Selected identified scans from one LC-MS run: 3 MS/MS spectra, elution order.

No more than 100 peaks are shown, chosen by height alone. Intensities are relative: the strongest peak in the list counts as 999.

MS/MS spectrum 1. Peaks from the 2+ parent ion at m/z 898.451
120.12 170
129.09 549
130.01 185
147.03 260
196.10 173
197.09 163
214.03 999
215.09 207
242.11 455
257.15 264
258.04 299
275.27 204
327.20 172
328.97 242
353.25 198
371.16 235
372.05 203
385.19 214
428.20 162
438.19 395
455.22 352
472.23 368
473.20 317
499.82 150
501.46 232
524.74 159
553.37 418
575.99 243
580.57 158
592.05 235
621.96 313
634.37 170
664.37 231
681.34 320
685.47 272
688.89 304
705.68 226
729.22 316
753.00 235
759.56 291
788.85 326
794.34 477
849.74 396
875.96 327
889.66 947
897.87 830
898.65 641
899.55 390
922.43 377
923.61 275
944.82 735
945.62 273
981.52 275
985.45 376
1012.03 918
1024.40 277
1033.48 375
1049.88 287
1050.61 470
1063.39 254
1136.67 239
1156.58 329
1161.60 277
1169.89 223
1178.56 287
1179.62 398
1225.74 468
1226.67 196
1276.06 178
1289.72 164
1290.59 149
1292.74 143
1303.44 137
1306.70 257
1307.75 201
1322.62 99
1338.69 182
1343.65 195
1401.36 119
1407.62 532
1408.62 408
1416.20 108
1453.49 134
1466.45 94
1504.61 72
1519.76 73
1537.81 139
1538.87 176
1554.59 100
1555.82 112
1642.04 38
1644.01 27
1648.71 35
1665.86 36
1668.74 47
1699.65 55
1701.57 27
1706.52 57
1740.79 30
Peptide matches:
#1 QIFTQQQQLQDYQK (99%)
Mods: none
Chemical formula: C79H122N22O26
Backbone bonds with an ion: 12 of 13
Residues the ladder does not order: Q1-I2
What each peak is: [(120.12, "immonium F"), (129.09, "y1-H2O"), (147.03, "y1"), (214.03, "a2"), (242.11, "b2"), (257.15, "y2-H2O"), (258.04, "y2-NH3"), (275.27, "y2"), (371.16, "b3-H2O"), (438.19, "y3"), (472.23, "b4-H2O"), (553.37, "y4"), (681.34, "y5"), (794.34, "y6"), (889.66, "parent-H2O^2"), (922.43, "y7"), (923.61, "y7 iso1"), (985.45, "b8-NH3"), (1050.61, "y8"), (1178.56, "y9"), (1306.70, "y10"), (1307.75, "y10 iso1"), (1407.62, "y11"), (1408.62, "y11 iso1"), (1504.61, "b12-NH3"), (1554.59, "y12")]

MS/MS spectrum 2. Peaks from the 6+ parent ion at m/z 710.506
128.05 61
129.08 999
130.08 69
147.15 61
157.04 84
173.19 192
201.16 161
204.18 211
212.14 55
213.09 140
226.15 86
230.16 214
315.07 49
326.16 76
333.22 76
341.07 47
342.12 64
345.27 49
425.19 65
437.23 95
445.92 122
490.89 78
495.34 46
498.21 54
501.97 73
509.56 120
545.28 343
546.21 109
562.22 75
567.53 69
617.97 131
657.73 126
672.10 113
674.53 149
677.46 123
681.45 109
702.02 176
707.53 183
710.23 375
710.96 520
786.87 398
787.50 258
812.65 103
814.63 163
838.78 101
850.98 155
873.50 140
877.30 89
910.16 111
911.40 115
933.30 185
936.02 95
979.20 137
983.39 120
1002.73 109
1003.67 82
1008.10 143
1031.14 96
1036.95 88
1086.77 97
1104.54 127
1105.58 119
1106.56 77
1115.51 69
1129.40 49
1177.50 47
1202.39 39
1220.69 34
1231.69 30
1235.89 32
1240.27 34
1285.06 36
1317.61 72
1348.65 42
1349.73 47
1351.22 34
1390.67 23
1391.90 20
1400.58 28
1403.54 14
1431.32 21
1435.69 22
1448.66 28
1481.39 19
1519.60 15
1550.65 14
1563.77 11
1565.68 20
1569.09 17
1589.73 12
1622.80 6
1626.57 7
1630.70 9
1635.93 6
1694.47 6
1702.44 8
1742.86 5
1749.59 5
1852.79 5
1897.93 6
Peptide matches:
#1 VTKPDLVHQEAVDKEESYESSGEHESLTMESLKPDEGK (99%)
Mods: none
Chemical formula: C180H285N47O70S
Backbone bonds with an ion: 20 of 37
Residues the ladder does not order: V1-T2, K3-D5, V7-H8, Q9-V12, D13-K14, S17-E19, S20-E23, E25-S26, S31-K33, P34-D35
What each peak is: [(129.08, "y1-H2O"), (147.15, "y1"), (173.19, "a2"), (201.16, "b2"), (204.18, "y2"), (333.22, "y3"), (437.23, "y8^2"), (445.92, "b8^2"), (501.97, "y9^2"), (545.28, "y5"), (546.21, "y5 iso1"), (567.53, "y10^2"), (617.97, "y11^2"), (674.53, "y12^2"), (707.53, "parent-H2O^6"), (850.98, "y15^2"), (873.50, "y8"), (910.16, "b16^2"), (1031.14, "y19^2"), (1115.51, "y10-H2O"), (1202.39, "y32^3"), (1220.69, "y22^2"), (1240.27, "y33^3"), (1285.06, "y23^2"), (1317.61, "b12"), (1349.73, "y24^2"), (1563.77, "y14")]

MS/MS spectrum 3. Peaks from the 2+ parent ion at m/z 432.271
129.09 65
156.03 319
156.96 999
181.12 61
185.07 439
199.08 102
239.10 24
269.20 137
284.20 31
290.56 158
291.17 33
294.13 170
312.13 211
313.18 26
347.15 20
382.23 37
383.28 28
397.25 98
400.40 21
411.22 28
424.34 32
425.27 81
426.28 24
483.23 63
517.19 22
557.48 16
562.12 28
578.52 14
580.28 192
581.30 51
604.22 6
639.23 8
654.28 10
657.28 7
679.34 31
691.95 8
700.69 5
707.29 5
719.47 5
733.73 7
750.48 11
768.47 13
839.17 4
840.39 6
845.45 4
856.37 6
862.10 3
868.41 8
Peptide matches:
#1 LAVFKSAK (85%)
#2 something unlisted (15%)
Mods: none
Chemical formula: C41H70N10O10
Backbone bonds with an ion: 2 of 7
Residues the ladder does not order: L1-A2, F4-K8
What each peak is: [(129.09, "y1-H2O"), (156.96, "a2"), (185.07, "b2"), (284.20, "b3"), (290.56, "y5^2"), (580.28, "y5"), (581.30, "y5 iso1"), (679.34, "y6")]

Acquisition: The specimen is from Mus musculus. Brain subcellular fractionation gave CHAPS-solubilised synaptic membranes; co-IP used anti-CTNND2 or IgG cross-linked to protein G magnetic beads; on-bead trypsin/LysC digestion; C18 StageTip desalting; LC-MS/MS on an Orbitrap Fusion. Sample conditions: strain: Swiss; material: brain synaptic membrane fraction; time: postnatal day 15. The digesting enzyme was trypsin. Peptides were fragmented with HCD and the spectra were recorded on Orbitrap Fusion. Fragment masses are of low resolution, good to about 0.5 m/z.